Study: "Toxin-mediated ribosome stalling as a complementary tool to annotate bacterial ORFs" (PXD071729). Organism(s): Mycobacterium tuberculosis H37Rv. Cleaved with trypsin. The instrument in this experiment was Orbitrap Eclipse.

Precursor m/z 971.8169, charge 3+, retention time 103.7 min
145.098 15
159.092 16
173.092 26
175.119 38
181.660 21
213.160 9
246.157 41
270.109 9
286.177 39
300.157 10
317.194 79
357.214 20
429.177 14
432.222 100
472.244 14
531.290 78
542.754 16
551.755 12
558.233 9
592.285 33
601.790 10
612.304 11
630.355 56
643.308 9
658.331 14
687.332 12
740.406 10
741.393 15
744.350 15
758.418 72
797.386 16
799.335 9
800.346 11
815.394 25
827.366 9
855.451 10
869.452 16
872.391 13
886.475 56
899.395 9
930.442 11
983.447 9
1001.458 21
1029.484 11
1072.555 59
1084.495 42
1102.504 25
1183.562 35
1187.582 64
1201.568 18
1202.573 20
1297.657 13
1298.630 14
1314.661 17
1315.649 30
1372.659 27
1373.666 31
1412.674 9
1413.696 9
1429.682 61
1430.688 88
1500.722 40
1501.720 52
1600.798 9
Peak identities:
mz,ion
175.119,y1
246.157,y2
317.194,y3
432.222,y4
531.290,y5
630.355,y6
758.418,y7
886.475,y8
1072.555,y9
1187.582,y10
1315.649,y11
658.331,y11++
1372.659,y12
1429.682,y13
1500.722,y14
173.092,b2
286.177,b3
357.214,b4
472.244,b5
687.332,b8
744.350,b9
815.394,b10
1001.458,b12
1102.504,b13
1201.568,b14
1314.661,b15
740.406,y7-H2O
741.393,y7-NH3
869.452,y8-NH3
612.304,b7-H2O
797.386,b10-H2O
983.447,b12-H2O
1084.495,b13-H2O
1183.562,b14-H2O
145.098,a2
213.160,int VL
300.157,int IAD
558.233,int QDWQ
159.092,W immonium
1202.573,b14 isotope
1373.666,y12 isotope
1430.688,y13 isotope
1501.720,y14 isotope
Candidate peptides: {"TAIADSAGGAGETVLVAGGQDWQQVVDAAR": "99%"}
Cleavages seen: 25 of 29
From protein: NADH-quinone oxidoreductase subunit D (nuoD, P9WJH5)
Residues whose order the peaks leave open: T1-A2, S6-G8, G11-E12